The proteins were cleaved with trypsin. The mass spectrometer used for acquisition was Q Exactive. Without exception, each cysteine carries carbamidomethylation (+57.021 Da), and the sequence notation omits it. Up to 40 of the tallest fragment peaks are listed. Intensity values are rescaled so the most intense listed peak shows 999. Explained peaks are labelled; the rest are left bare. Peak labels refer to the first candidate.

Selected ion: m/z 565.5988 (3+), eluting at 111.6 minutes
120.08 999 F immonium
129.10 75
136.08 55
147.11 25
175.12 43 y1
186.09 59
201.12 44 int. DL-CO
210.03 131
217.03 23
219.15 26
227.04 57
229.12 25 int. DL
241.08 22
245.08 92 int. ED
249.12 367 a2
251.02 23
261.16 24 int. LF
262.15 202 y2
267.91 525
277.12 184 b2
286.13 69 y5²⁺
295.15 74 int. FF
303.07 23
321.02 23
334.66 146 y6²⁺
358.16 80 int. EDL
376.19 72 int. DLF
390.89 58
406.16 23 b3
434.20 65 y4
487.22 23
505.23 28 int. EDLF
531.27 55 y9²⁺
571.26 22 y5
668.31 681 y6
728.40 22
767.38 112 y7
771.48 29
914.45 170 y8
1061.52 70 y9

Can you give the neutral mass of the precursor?
1693.775 Da, i.e. (m/z − 1.00728) × 3.

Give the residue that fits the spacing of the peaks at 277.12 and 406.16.
The distance between the peaks is 129.04, which fits the residue mass of glutamate (E), 129.04.

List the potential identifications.
FEEDLFFVPHGDSR
Assignment confidence: 0.99
Lower-ranked matches: -

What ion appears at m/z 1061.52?
That peak, m/z 1061.52, is y9: the last 9 residues (FFVPHGDSR), charge 1+.

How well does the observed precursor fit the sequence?
By calculation the m/z is 565.5985, which means an error of +0.6 ppm.

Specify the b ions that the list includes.
b2 and b3.